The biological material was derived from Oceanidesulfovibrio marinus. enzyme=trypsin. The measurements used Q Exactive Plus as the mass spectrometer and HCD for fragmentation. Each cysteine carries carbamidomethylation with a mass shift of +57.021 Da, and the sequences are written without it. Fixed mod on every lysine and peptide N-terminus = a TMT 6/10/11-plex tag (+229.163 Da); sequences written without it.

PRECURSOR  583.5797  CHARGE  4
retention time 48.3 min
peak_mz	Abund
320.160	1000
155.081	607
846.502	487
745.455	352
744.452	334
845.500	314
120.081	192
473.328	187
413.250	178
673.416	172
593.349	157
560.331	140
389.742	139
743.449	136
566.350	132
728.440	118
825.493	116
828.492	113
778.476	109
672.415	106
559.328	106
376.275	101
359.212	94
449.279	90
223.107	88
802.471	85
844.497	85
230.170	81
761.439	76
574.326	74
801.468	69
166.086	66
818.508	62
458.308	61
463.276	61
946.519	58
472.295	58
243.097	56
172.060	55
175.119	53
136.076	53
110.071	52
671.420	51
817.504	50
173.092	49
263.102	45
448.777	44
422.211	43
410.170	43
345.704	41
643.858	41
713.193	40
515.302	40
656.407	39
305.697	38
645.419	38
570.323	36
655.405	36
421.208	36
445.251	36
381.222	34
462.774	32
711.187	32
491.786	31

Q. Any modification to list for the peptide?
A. No modifications to list.

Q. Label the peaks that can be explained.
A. 376.275 [y1], 473.328 [y2], 305.697 [y3++], 778.476 [y5], 389.742 [y5++], 570.323 [y8++], 643.858 [y9++], 593.349 [b3], 761.439 [b5], 946.519 [b8], 110.071 [Imm-H], 120.081 [Imm-F], 136.076 [Imm-Y], 230.170 [cleaved tag]

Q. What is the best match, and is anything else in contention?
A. VTYPAAGGVFDFVPAHPK
Match probability: 0.99

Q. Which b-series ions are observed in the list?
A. b3, b5 and b8.

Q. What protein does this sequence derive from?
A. ParA family protein (DQK91_12880, A0A6P1ZEX7), residues 80 to 97.

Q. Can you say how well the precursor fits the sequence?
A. A theoretical m/z of 583.5780 puts the error at +2.9 ppm.

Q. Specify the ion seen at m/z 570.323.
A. Ion y8++ is the peak at m/z 570.323: the last 8 residues (DFVPAHPK), charge 2+.